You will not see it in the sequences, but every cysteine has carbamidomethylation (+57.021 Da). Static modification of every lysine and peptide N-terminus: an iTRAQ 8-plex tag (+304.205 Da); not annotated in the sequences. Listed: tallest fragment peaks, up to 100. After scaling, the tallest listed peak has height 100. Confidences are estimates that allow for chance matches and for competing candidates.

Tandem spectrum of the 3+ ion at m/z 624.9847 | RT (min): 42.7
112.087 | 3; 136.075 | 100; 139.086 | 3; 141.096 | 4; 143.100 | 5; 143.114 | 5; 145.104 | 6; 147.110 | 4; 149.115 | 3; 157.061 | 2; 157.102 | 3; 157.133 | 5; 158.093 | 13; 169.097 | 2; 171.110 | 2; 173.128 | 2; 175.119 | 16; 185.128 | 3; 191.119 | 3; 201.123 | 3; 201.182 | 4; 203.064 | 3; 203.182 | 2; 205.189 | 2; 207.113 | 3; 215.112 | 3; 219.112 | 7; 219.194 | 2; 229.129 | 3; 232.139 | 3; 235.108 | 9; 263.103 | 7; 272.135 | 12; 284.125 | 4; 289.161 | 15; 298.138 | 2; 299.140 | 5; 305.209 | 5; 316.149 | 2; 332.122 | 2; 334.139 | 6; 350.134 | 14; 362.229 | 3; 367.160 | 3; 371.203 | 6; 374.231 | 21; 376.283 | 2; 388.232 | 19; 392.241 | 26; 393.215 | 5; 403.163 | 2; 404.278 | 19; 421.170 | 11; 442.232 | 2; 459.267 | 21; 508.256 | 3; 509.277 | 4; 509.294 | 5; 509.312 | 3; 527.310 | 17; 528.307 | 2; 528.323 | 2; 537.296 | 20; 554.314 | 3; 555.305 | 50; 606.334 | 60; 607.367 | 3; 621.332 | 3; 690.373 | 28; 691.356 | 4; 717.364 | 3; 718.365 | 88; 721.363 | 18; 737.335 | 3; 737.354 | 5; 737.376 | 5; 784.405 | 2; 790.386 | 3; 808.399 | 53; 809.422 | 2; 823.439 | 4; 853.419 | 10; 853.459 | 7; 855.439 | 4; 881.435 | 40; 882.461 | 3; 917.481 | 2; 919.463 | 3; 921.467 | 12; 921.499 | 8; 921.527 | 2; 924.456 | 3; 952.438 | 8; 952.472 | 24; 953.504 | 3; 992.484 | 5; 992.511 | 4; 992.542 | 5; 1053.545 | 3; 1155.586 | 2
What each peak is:
175.119	y1+
232.139	y2+
289.161	y3+
388.232	y4+
459.267	y5+
606.334	y6+
721.363	y7+
808.399	y8+
921.467	y9+
992.511	y10+
1155.586	y11+
392.241	b1+
555.305	b2+
718.365	b3+
881.435	b4+
952.472	b5+
158.093	y1-NH3+
215.112	y2-NH3+
272.135	y3-NH3+
371.203	y4-NH3+
790.386	y8-H2O+
537.296	b2-H2O+
527.310	a2+
690.373	a3+
157.133	internal-AI-CO
173.128	internal-IS-CO
185.128	internal-AI
191.119	internal-FA-CO
201.123	internal-IS
203.064	internal-SD
207.113	internal-YA-CO
219.112	internal-FA
235.108	internal-YA
263.103	internal-DF
298.138	internal-ISD-H2O
316.149	internal-ISD
332.122	internal-SDF-H2O
334.139	internal-DFA
350.134	internal-SDF
421.170	internal-SDFA
112.087	immonium R-NH3
136.075	immonium Y
ID: SYYYAISDFAVGGR (99%)
PTMs: only the fixed ones
Formula: C80[13C]7H125N20[15N]O25
Monoisotopic mass: 1871.9361 Da
Error: -2.0 ppm
Share of listed intensity explained: 75%

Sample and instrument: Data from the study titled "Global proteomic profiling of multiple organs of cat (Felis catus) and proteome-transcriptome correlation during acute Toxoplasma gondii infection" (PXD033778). The sample is from Felis catus. Sample conditions: time: 7 days post-infection. Protease used: trypsin. The mass spectrometer was TripleTOF 5600.